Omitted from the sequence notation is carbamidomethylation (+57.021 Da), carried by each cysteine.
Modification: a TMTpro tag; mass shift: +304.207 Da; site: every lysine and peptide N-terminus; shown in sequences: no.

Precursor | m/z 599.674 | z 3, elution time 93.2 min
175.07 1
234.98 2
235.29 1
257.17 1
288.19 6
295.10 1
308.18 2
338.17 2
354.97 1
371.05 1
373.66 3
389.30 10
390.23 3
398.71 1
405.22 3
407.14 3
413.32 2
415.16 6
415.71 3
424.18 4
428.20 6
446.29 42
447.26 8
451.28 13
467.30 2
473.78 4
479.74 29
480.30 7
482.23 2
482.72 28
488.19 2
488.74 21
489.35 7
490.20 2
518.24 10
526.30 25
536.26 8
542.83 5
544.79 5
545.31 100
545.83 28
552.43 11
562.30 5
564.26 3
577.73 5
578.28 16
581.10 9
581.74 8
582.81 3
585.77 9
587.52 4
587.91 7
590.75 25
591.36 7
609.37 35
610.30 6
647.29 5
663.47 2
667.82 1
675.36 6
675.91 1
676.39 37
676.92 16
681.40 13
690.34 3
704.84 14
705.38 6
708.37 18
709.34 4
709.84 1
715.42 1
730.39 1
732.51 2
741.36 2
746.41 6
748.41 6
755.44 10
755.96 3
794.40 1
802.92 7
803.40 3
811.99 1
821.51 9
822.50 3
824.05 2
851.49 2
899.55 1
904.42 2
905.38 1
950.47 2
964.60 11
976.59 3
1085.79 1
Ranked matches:
1. DAALATELVYGTLR - 0.99
Mods: only the fixed ones
Chemical formula: C74[13C]7H134N18[15N]2O25
Calculated mass: 1796.0005 Da
Intensity explained: 56%
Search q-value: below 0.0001
Observed mass: 1796.000 Da
Residues whose order the peaks leave open: D1-A3, L13-R14
Fragment matches: y2 = 288.19; y3 = 389.30; y3 isotope = 390.23; y4 = 446.29; y4 isotope = 447.26; b7-H2O++ = 479.74; b7++ = 488.74; y9++ = 526.30; b8-H2O++ = 536.26; b8++ = 545.31; b3 = 562.30; b9-H2O++ = 585.77; y5-H2O = 591.36; y5 = 609.37; y5 isotope = 610.30; b4 = 675.36; b10++ = 676.39; b11++ = 704.84; y6 = 708.37; y6 isotope = 709.34; b5 = 746.41; b12++ = 755.44; b13-H2O++ = 802.92; y7 = 821.51; y7 isotope = 822.50; y8 = 950.47; b7 = 976.59

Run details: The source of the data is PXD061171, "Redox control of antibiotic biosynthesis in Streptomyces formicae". Species: Streptomyces formicae. Proteolysis was carried out with trypsin. Mass spectrometer Orbitrap Eclipse, fragmentation CID. Expect fragment mass errors of up to 0.5 m/z.